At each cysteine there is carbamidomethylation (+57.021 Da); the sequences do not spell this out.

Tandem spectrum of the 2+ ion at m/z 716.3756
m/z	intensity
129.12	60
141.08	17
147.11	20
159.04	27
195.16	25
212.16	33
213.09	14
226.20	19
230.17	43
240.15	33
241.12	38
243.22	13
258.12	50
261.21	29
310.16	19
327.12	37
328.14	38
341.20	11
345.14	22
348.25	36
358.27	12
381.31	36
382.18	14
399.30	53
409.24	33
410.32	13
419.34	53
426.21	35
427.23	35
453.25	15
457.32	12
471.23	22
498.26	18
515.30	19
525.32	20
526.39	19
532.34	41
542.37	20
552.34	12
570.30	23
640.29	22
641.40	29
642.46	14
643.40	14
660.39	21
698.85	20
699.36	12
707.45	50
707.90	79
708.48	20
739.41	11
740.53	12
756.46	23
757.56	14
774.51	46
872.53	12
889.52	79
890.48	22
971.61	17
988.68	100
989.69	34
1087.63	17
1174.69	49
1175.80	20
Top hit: QESVVDNKLASNK (secure)
Calculated monoisotopic mass: 1430.7365 Da | Mass error: +0.1 ppm | Share of listed intensity explained: 65% | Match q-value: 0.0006 | From protein: Small ribosomal subunit protein uS3c (rps3, A0A218N8I0) | Protein positions: 426-438 | Species: Chlamydomonas reinhardtii | Precursor neutral mass: 1430.737 Da | Order not shown by the fragments: Q1-E2
Peak assignments: 129.12 is y1-H2O | 147.11 is y1 | 230.17 is a2 | 240.15 is b2-H2O | 241.12 is b2-NH3 | 243.22 is y2-H2O | 258.12 is b2 | 261.21 is y2 | 327.12 is b3-H2O | 328.14 is b3-NH3 | 345.14 is b3 | 348.25 is y3 | 419.34 is y4 | 426.21 is b4-H2O | 427.23 is b4-NH3 | 515.30 is a5 or y5-NH3 | 525.32 is b5-H2O | 532.34 is y5 | 640.29 is b6-H2O | 641.40 is b6-NH3 | 660.39 is y6 | 707.45 is p-H2O²⁺ | 756.46 is y7-H2O | 757.56 is y7-H2O 13C | 774.51 is y7 | 872.53 is y8-NH3 or a8 | 889.52 is y8 | 890.48 is y8 13C | 971.61 is y9-NH3 | 988.68 is y9 | 989.69 is y9 13C | 1087.63 is y10 | 1174.69 is y11 | 1175.80 is y11 13C

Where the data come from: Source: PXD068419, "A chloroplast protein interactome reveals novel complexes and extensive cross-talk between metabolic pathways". The sample derives from Chlamydomonas reinhardtii. Experimental condition: material: cells; genotype: expressing Venus-3xFLAG-tagged chloroplast protein; treatment: anti-FLAG affinity purification; medium: TP medium, air bubbling, 150 umol photons m-2 s-1 light; extract: FLAG pull-down eluate, in-gel tryptic digest. Digestion enzyme: trypsin. Spectra were acquired on Orbitrap Fusion Lumos. Fragment masses are of low resolution, good to about 0.5 m/z.